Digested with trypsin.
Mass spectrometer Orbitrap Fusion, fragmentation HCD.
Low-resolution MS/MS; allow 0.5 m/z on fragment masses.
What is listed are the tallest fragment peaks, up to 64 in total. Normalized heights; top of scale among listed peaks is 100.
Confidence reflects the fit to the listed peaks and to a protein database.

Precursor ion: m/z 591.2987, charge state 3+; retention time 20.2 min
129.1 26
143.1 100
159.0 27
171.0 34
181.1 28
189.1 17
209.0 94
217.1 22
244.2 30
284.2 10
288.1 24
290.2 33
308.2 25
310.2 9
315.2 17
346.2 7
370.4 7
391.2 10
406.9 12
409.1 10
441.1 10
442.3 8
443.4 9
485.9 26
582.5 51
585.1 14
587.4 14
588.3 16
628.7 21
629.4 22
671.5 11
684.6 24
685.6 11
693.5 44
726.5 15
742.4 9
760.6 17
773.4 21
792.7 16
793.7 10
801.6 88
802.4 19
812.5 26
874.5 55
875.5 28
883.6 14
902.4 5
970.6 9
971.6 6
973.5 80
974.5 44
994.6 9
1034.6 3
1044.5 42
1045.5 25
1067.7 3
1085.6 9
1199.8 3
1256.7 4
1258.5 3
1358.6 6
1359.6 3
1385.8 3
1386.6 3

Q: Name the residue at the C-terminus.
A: K (lysine).

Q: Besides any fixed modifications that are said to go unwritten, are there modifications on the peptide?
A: No, none.

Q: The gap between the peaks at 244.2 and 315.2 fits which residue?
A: Taking the difference yields 71.0, in agreement with alanine (A), residue mass 71.0.

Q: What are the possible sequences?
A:
  AVSEEGNDSAGGAALKAPK (prob. 0.99)

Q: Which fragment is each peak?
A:
143.1 → a2
801.6 → y17++
693.5 → y15++
171.0 → b2
244.2 → y2
485.9 → y11++
812.5 → y9
129.1 → y1-H2O
684.6 → y15-H2O++
628.7 → y14++
315.2 → y3
883.6 → y10
406.9 → y9++
443.4 → y4
970.6 → y11
1085.6 → y12
971.6 → y11 isotope
1256.7 → y14
1067.7 → y12-H2O
1199.8 → y13
1385.8 → y15

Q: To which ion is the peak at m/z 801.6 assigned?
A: mz=801.6; ion=y17++; description=the last 17 residues (SEEGNDSAGGAALKAPK), charge 2+

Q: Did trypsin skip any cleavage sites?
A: Yes, 1: after K16.

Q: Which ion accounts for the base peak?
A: The peak at m/z 143.1 is a2: the first 2 residues (AV), charge 1+, minus CO.